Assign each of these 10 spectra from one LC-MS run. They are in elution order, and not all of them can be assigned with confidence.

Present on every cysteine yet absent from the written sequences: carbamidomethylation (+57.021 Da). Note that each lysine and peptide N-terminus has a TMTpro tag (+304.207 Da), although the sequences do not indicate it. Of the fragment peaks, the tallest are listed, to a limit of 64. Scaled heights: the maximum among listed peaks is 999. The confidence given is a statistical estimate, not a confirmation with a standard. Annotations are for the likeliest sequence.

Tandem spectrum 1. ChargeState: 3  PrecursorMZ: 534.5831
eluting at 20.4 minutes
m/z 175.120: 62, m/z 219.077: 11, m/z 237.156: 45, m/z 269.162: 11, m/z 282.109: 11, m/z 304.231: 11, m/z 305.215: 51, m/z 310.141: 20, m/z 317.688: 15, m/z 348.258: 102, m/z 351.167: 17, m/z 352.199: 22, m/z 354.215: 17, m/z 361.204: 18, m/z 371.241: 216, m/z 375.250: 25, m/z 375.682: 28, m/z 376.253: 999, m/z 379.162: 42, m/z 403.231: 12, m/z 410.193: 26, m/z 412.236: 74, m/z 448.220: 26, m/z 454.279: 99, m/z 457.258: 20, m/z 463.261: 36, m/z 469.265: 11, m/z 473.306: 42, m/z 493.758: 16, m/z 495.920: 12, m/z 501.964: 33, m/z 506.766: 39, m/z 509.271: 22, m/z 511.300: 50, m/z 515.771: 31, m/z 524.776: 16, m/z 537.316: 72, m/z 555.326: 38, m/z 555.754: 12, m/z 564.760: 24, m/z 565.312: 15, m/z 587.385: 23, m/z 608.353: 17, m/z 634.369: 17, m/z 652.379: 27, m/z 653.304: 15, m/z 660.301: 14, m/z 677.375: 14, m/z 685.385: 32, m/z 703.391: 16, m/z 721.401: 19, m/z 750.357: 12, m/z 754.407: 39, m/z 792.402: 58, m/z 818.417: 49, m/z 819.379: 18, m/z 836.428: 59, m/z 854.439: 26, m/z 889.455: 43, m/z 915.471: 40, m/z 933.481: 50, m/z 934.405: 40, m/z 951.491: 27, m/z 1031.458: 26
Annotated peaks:
y1 +R	175.120
y3 +PV	371.241
y5 +TT[+79.9663]	653.304
y6 +P	750.357
y6^2	375.682
b1 +A	376.253
b2 +P	473.306
b4 +PD	685.385
y3-NH3	354.215
y4-H3PO4	454.279
y5-H3PO4	555.326
y6-H3PO4	652.379
y7-H3PO4	819.379
y7-H3PO4^2	410.193
y8-H3PO4	934.405
y9-H3PO4	1031.458
y10-H3PO4^2	564.760
b5-H3PO4	754.407
a1	348.258
int. PPD	310.141
intact tag	305.215
Candidate: APPDS[+79.9663]PTT[+79.9663]PVR, probability 95%
Molecular formula: C57[13C]7H107N15[15N]2O26P2 | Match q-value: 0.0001 | Species: Mus musculus

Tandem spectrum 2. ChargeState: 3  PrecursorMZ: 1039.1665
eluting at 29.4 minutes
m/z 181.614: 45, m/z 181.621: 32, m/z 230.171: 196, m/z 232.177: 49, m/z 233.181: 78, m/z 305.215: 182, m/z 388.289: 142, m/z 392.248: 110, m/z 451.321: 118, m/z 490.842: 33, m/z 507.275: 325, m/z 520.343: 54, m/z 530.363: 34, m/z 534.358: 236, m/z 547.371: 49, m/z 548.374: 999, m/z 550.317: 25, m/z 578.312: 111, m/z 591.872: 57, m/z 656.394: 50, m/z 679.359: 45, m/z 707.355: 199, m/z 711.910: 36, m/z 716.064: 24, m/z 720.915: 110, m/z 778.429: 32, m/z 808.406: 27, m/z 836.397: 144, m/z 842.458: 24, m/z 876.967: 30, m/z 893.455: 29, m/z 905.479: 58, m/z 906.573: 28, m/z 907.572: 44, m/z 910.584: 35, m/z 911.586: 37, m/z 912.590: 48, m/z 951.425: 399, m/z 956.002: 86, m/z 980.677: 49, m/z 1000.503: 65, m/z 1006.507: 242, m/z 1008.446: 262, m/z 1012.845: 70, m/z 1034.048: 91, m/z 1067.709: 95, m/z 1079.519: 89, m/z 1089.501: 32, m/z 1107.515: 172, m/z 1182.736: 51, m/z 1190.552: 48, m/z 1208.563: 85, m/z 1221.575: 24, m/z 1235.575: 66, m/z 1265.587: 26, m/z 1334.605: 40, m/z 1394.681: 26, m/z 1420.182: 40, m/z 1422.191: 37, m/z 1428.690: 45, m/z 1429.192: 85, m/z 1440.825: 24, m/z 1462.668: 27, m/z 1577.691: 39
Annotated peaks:
y1 +K	451.321
y2 +P	548.374
y3 +K	980.677
y3^2	490.842
y4 +S	1067.709
y4^2	534.358
y5 +D	1182.736
y5^2	591.872
y6^2 +E	656.394
y7 +E	1440.825
y7^2	720.915
y8^2 +D	778.429
y9^2 +Q	842.458
b1 +S	392.248
b2 +D	507.275
b3 +A	578.312
b4 +E	707.355
b5 +E	836.397
b6 +D	951.425
b7 +G	1008.446
b8 +V	1107.515
b9 +T	1208.563
b10 +G	1265.587
y2-H2O	530.363
y7-H2O^2	711.910
y10-H3PO4^2	876.967
y11-H3PO4^2	905.479
y12-H3PO4^2	956.002
y14-H3PO4^2	1034.048
b8-H2O	1089.501
b9-H2O	1190.552
b11-H3PO4	1334.605
b12-H3PO4	1462.668
b13-H3PO4	1577.691
b18-H3PO4^2	1235.575
a3	550.317
a4	679.359
a5	808.406
a8	1079.519
precursor-H3PO4^3	1006.507
int. SK	520.343
intact tag	305.215
Candidate: SDAEEDGVTGS[+79.9663]QDEEDSKPK, probability 99%
Molecular formula: C107[13C]21H207N26[15N]6O54P | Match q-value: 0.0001 | Species: Mus musculus

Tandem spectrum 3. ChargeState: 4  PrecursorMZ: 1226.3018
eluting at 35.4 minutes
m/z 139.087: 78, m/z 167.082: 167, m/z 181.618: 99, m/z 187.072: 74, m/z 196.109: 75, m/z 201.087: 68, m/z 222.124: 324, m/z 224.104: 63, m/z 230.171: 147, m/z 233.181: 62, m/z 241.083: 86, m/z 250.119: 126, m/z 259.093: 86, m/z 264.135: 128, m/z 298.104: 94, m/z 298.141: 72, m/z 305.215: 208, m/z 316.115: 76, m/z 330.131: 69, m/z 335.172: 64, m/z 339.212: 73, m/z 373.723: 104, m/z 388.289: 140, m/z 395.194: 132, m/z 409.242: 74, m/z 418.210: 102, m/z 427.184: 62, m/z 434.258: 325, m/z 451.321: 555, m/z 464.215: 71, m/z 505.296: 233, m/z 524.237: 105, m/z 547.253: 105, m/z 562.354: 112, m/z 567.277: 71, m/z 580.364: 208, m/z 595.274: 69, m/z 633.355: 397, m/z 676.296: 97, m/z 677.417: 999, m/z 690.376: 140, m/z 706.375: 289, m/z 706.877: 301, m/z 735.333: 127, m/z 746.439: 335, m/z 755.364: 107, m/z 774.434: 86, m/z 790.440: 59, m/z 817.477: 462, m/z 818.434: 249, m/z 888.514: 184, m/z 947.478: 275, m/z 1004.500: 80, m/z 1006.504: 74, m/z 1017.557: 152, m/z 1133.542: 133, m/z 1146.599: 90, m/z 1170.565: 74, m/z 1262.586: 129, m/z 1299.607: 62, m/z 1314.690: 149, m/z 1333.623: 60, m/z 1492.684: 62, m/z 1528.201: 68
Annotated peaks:
y1 +K	451.321
y2 +E	580.364
y3 +P	677.417
y3^2	339.212
y11^2	755.364
b1 +E	434.258
b2 +A	505.296
b3 +Q	633.355
b4 +G	690.376
b5 +Q	818.434
b6 +E	947.478
b7 +G	1004.500
b8 +E	1133.542
b9 +E	1262.586
b10 +A	1333.623
y2-H2O	562.354
y4-H3PO4	746.439
y4-H3PO4^2	373.723
y5-H3PO4	817.477
y5-H3PO4^2	409.242
y6-H3PO4	888.514
y7-H3PO4	1017.557
y8-H3PO4	1146.599
y10-H3PO4	1314.690
y11-NH3	1492.684
y11-H3PO4^2	706.375
a5	790.440
int. EG	187.072
int. EA	201.087
int. EE-H2O	241.083
int. EE	259.093
int. EGE-H2O	298.104
int. PAE	298.141
int. EGE	316.115
int. EEA	330.131
int. PPAE	395.194
int. PAEE	427.184
int. PPAEE	524.237
int. PPAEEA	595.274
intact tag	305.215
y11-H3PO4^2 isotope	706.877
Candidate: EAQGQEGEEAEEGEEKEEEEGAAATS[+79.9663]PPAEEAAS[+79.9663]PEK, probability 90%; alternatively EAQGQEGEEAEEGEEKEEEEGAAAT[+79.9663]SPPAEEAAS[+79.9663]PEK, probability 5%
Molecular formula: C178[13C]21H314N44[15N]6O88P2 | Species: Mus musculus

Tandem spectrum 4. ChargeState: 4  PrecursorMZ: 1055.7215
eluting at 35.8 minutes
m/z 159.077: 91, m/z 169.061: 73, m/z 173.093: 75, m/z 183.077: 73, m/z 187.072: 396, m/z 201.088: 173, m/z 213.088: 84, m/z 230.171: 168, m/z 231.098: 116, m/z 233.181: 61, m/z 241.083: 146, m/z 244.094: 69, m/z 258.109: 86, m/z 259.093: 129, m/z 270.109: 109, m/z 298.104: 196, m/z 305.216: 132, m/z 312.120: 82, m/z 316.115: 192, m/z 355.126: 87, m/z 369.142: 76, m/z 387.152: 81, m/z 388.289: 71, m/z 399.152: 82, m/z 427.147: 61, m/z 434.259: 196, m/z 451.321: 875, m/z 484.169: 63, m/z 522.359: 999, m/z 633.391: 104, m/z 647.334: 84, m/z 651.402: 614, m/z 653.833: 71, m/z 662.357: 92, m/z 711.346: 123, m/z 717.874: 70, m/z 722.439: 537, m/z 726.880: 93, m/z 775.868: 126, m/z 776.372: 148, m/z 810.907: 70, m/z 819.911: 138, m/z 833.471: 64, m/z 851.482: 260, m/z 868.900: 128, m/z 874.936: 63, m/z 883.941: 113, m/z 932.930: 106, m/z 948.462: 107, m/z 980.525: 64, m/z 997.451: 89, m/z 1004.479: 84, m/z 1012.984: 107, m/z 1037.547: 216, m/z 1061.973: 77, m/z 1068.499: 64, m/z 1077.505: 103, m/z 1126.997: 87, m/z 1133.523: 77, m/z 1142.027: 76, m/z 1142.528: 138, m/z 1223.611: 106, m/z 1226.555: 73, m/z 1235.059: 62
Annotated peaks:
y1 +K	451.321
y2 +A	522.359
y3 +E	651.402
y4 +A	722.439
y5 +E	851.482
y6 +E	980.525
y7 +G	1037.547
y9 +GE	1223.611
b1 +E	434.259
b6^2	653.833
b7^2 +D	711.346
b8^2 +E	775.868
b10^2 +GE	868.900
b11^2 +Q	932.930
b12^2 +E	997.451
b13^2 +E	1061.973
y3-H2O	633.391
y5-H2O	833.471
b4-H3PO4	647.334
b5-H3PO4	776.372
b7-H3PO4^2	662.357
b8-H3PO4^2	726.880
b10-H3PO4^2	819.911
b11-H3PO4^2	883.941
b12-H3PO4^2	948.462
b13-H3PO4^2	1012.984
b14-H3PO4^2	1077.505
b15-H3PO4^2	1142.027
b17-H3PO4^2	1235.059
int. EG-CO	159.077
int. EG-H2O	169.061
int. EA-CO	173.093
int. EA-H2O	183.077
int. EG	187.072
int. EA	201.088
int. ET-H2O	213.088
int. ET	231.098
int. EE-H2O	241.083
int. GEG	244.094
int. EQ	258.109
int. EE	259.093
int. EGE-H2O	298.104
int. EGE	316.115
int. EQE-H2O	369.142
int. EQE	387.152
intact tag	305.216
b15-H3PO4^2 isotope	1142.528
Candidate: EGS[+79.9663]SEKDEGEQEEEEGETEAEGEGEEAEAK, probability 65%; alternatively EGSS[+79.9663]EKDEGEQEEEEGETEAEGEGEEAEAK, probability 30%
Species: Mus musculus

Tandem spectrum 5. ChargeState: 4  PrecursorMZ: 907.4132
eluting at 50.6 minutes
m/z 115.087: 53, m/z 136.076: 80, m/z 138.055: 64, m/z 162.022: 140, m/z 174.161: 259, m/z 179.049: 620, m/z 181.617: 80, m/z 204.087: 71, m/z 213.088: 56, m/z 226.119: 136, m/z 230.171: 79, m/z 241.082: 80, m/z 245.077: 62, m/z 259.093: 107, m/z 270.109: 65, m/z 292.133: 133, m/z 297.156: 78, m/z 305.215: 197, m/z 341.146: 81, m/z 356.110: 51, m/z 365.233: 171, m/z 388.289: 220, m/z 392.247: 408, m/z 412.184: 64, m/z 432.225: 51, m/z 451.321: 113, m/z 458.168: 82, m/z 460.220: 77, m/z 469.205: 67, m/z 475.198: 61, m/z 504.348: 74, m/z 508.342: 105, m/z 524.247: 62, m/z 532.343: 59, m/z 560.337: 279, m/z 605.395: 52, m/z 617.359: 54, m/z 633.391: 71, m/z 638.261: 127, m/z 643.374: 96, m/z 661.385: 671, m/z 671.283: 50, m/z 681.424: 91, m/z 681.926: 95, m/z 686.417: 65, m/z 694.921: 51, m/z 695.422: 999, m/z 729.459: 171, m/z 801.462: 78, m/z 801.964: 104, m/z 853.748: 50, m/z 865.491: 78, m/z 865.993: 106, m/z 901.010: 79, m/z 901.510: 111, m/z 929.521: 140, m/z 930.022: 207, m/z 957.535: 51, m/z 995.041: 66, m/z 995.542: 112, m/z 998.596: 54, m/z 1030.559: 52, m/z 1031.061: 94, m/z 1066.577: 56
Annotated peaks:
y1 +C	179.049
y2 +L	292.133
b1 +S	392.247
b3 +PA	560.337
b4 +T	661.385
b7 +PQA	957.535
b8^2 +K	695.422
b10^2 +PD	801.462
b12^2 +GA	865.491
b13^2 +A	901.010
b14^2 +G	929.521
b15^2 +M	995.041
b16^2 +A	1030.559
y5-H3PO4	475.198
y6-H3PO4	638.261
b4-H2O	643.374
b8-H2O^2	686.417
a3	532.343
a4	633.391
int. PD	213.088
int. PQ	226.119
int. EE-H2O	241.082
int. ED	245.077
int. EE	259.093
int. PDG	270.109
int. PQA	297.156
int. PDGA	341.146
int. PDGAA	412.184
int. PDGAAG	469.205
int. AK	504.348
int. PQAK	729.459
Y immonium	136.076
intact tag	305.215
b10^2 isotope	801.964
b12^2 isotope	865.993
b13^2 isotope	901.510
b14^2 isotope	930.022
b15^2 isotope	995.542
b16^2 isotope	1031.061
Candidate: SPATPQAKPDGAAGMAAEEEEDEYS[+79.9663]GGLC, probability 90%; alternatively SPATPQAKPDGAAGMAAEEEEDEY[+79.9663]SGGLC, probability 10%
Molecular formula: C136[13C]14H235N34[15N]4O59PS2 | Species: Mus musculus

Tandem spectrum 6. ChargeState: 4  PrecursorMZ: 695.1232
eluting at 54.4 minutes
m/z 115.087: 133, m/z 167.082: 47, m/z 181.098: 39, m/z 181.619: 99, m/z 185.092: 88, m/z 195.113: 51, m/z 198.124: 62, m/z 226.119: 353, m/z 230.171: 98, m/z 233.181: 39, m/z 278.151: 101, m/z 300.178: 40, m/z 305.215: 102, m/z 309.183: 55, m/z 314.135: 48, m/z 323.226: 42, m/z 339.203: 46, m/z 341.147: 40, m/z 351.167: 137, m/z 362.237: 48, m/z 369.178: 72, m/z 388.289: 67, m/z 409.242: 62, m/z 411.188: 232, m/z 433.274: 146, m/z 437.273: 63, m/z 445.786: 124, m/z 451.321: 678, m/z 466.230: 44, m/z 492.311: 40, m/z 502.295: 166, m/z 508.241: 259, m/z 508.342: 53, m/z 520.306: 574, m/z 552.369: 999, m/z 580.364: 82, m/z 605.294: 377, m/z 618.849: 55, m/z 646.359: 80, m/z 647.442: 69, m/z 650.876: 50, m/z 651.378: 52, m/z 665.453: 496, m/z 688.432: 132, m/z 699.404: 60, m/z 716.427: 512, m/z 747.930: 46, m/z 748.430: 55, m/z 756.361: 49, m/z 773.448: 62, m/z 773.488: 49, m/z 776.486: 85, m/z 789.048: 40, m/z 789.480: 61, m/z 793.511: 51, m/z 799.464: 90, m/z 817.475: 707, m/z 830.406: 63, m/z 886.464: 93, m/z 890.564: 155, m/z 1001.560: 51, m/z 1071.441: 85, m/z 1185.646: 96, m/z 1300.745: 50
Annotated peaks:
y1 +K	451.321
y2 +T	552.369
y3 +L	665.453
y4 +Q	793.511
y5 +P	890.564
y5^2	445.786
y9	1300.745
y9^2	650.876
y10^2 +P	699.404
y11^2 +P	747.930
b1 +G	362.237
b2 +A	433.274
b3 +S	520.306
b5 +PV	716.427
b6 +T	817.475
b8 +PS	1001.560
y3-H2O	647.442
y4-NH3	776.486
y5-NH3^2	437.273
b3-H2O	502.295
b6-H2O	799.464
b10-H3PO4	1185.646
a3	492.311
a5	688.432
a6	789.480
int. SP-H2O	167.082
int. SP	185.092
int. PP	195.113
int. PQ-CO	198.124
int. PQ	226.119
int. PTD	314.135
int. PQL	339.203
int. DPQ	341.147
int. PPTD	411.188
int. PPPTD	508.241
int. PPPPTD	605.294
intact tag	305.215
y9^2 isotope	651.378
y11^2 isotope	748.430
Candidate: GASPVTPSTT[+79.9663]PPPPTDPQLTK, probability 70%; alternatively GASPVTPST[+79.9663]TPPPPTDPQLTK, probability 20%; alternatively GASPVTPS[+79.9663]TTPPPPTDPQLTK, probability 5%
Species: Mus musculus

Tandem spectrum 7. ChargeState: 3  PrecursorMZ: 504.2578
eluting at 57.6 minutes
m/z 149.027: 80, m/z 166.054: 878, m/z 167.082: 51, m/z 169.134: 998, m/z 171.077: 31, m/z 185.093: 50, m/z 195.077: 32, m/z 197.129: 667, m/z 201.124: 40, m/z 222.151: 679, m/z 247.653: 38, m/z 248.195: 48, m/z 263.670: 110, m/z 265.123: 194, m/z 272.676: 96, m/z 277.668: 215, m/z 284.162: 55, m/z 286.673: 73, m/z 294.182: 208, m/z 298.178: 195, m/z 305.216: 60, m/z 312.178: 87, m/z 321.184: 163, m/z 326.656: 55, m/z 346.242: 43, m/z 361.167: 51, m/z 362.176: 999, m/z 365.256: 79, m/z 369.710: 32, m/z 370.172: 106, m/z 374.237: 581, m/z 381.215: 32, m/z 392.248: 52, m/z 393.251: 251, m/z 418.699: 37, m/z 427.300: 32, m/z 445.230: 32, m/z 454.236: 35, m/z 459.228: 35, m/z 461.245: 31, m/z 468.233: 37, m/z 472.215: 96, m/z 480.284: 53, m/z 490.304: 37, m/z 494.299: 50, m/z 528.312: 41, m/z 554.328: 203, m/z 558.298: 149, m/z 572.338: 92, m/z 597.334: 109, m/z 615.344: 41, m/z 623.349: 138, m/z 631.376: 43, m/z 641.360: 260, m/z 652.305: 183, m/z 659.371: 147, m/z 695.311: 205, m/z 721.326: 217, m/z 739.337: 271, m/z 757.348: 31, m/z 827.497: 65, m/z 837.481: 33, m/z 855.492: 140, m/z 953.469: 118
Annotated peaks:
y1 +M[+15.9949]	166.054
y2 +V	265.123
y3 +P	362.176
y4 +V	461.245
y5 +P	558.298
b1 +S[+79.9663]	472.215
b4 +PTS	757.348
b6 +PV	953.469
y2-CH4SO	201.124
y3-CH4SO	298.178
y5-CH4SO	494.299
b3-H3PO4	572.338
b3-H2O	652.305
b4-H3PO4	659.371
b4-H2O	739.337
b6-H3PO4	855.492
int. SPV	284.162
int. PVP	294.182
int. SPVP	381.215
int. PVPV	393.251
int. PVPVP	490.304
intact tag	305.216
Candidate: S[+79.9663]PTSPVPVPVM[+15.9949], probability 98%
Molecular formula: C58[13C]7H109N12[15N]2O22PS | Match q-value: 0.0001 | Species: Mus musculus

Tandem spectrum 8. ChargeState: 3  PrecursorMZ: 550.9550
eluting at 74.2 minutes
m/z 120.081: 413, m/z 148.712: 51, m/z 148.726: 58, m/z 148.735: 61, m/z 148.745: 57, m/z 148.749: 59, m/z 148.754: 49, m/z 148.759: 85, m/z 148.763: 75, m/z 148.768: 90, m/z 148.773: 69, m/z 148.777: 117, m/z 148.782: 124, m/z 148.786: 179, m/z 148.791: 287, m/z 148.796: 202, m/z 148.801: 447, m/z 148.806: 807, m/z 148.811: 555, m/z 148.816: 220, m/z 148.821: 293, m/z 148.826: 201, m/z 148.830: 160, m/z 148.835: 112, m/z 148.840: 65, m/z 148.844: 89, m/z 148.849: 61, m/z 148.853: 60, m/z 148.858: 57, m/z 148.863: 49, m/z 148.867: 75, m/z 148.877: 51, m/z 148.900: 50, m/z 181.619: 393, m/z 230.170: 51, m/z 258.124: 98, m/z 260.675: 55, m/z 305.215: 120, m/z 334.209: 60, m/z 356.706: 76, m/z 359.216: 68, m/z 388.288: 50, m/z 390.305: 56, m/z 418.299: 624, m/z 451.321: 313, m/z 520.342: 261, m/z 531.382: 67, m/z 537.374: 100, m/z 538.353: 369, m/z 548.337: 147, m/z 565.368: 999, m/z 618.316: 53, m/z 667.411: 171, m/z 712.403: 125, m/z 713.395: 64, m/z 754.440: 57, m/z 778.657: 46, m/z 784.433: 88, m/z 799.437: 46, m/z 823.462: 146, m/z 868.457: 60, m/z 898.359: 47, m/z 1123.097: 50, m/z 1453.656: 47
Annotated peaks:
y1 +K	451.321
y2 +S[+79.9663]	618.316
b1 +L	418.299
b2 +F	565.368
b3 +M[+15.9949]	712.403
b4 +S	799.437
y2-H3PO4	520.342
y2-H3PO4^2	260.675
y3-H3PO4	667.411
y3-H3PO4^2	334.209
y4-H3PO4	754.440
b5-H2O	868.457
a1	390.305
a2	537.374
F immonium	120.081
intact tag	305.215
Candidate: LFM[+15.9949]SSFS[+79.9663]K, probability 95%
Molecular formula: C60[13C]14H118N11[15N]4O22PS | Species: Mus musculus

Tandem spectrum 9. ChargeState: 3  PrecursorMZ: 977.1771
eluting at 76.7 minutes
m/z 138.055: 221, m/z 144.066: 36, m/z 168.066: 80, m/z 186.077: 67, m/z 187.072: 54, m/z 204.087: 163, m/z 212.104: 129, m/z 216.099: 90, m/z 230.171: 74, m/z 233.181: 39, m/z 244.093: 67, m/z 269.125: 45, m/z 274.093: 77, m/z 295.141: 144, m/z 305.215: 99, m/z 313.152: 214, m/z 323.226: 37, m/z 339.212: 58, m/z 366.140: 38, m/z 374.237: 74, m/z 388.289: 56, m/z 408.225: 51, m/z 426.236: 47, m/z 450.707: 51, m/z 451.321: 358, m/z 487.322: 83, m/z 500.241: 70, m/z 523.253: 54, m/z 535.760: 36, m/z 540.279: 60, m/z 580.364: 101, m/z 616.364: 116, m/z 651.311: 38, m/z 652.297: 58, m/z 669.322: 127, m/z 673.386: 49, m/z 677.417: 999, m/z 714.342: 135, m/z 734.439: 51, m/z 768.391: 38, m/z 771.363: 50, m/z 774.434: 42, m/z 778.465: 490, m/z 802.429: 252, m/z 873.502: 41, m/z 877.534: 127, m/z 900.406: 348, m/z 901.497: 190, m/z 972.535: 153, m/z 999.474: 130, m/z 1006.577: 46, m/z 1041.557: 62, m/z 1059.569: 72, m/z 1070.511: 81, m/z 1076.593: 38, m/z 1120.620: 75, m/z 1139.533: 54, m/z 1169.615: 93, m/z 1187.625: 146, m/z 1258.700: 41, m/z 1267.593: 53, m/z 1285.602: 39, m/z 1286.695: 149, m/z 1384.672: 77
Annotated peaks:
y1 +K	451.321
y2 +E	580.364
y3 +P	677.417
y3^2	339.212
y4 +T	778.465
y5 +V	877.534
y6 +E	1006.577
y7 +N	1120.620
b3 +S[+79.9663]LE	714.342
b4 +G	771.363
b5 +E	900.406
b6 +V	999.474
b7 +A	1070.511
b9 +SQ	1285.602
b10 +V	1384.672
b2-H3PO4	487.322
b3-H3PO4	616.364
b4-H3PO4	673.386
b5-H3PO4	802.429
b6-H3PO4	901.497
b7-H3PO4	972.535
b8-H3PO4	1059.569
b8-H2O	1139.533
b9-H3PO4	1187.625
b9-H2O	1267.593
b10-H3PO4	1286.695
int. EG	187.072
int. PN	212.104
int. SQ	216.099
int. NE	244.093
int. PNT-H2O	295.141
int. PNT	313.152
int. PNTL	426.236
int. PNTLN	540.279
int. PNTLNE	669.322
intact tag	305.215
Candidate: S[+79.9663]LEGEVASQVPNTLNEVTPEK, probability 99%
Molecular formula: C111[13C]14H208N27[15N]4O46P | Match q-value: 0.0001 | Species: Mus musculus

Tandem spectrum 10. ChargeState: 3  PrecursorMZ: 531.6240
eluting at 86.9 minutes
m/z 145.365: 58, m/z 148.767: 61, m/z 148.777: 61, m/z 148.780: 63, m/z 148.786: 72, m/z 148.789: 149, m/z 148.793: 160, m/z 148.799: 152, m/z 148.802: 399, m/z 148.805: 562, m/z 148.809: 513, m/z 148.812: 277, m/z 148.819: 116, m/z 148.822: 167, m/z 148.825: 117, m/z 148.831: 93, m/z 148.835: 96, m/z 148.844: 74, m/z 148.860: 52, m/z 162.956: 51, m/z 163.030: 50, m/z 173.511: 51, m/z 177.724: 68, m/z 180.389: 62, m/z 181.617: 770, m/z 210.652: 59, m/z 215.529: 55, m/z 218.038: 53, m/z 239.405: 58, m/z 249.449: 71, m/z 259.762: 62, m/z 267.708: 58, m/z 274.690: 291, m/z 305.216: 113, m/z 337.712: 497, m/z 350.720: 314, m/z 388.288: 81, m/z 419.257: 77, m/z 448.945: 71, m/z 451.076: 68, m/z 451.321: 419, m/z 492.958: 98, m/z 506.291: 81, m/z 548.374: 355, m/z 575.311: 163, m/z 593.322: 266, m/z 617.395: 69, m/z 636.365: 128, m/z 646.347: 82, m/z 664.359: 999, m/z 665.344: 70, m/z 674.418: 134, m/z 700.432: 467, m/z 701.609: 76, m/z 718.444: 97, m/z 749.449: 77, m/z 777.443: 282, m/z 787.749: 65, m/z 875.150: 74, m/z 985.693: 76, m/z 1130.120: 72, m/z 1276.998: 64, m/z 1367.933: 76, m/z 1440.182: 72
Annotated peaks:
y1 +K	451.321
y2 +P	548.374
y2^2	274.690
b1 +N	419.257
b2 +S	506.291
b3 +S	593.322
b4 +A	664.359
b5 +I	777.443
y3-H3PO4	617.395
y4-H3PO4	718.444
b3-H2O	575.311
b4-H2O	646.347
a4	636.365
a5	749.449
intact tag	305.216
Candidate: NSSAITS[+79.9663]PK, probability 90%; alternatively NSSAIT[+79.9663]SPK, probability 5%
Molecular formula: C53[13C]14H116N13[15N]4O24P | Species: Mus musculus

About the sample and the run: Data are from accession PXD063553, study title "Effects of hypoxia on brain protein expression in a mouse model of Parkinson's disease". Taxonomy: Mus musculus. Conditions of this sample: strain: C57BL/6J; material: substantia nigra; extract: phosphopeptide enrichment (Fe-NTA); method: TMTpro multiplex, Orbitrap LC-MS/MS; mixed conditions: alpha-synuclein monomer or preformed fibril injection, normoxia (21% oxygen) or hypoxia (11% oxygen). Digest: trypsin. Fragmentation = HCD.